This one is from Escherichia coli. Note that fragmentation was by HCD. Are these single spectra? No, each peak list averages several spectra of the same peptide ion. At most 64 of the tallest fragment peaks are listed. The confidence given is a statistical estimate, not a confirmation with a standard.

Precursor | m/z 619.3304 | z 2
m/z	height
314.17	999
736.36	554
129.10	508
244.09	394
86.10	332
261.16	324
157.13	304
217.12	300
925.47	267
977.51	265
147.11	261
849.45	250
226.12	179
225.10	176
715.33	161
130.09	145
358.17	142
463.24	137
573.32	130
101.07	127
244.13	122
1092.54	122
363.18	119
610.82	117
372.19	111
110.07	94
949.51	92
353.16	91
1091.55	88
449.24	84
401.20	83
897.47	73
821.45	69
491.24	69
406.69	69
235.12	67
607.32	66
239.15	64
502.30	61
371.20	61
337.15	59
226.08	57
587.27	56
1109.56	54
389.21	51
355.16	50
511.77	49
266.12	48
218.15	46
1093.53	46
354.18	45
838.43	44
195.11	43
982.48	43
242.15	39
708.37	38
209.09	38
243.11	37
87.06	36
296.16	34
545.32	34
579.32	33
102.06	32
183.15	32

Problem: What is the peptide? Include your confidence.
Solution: VRTSYEIQNK
Conf.: near certain, 99%

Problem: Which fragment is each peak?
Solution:
86.10  imm L/I
87.06  imm N
101.07  imm Q
102.06  imm E
129.10  y1-18
130.09  y1-17
147.11  y1
239.15  b2-17
244.13  y2-17
261.16  y2
371.20  y3-18
372.19  y3-17
389.21  y3
502.30  y4
579.32  a5
607.32  b5
610.82  p-17(2+)
708.37  a6
736.36  b6
821.45  a7
849.45  b7
949.51  a8
977.51  b8
982.48  y8
1091.55  b9

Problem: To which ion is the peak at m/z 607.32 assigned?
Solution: Identity of m/z 607.32: b5 - the first 5 residues (VRTSY), charge 1+.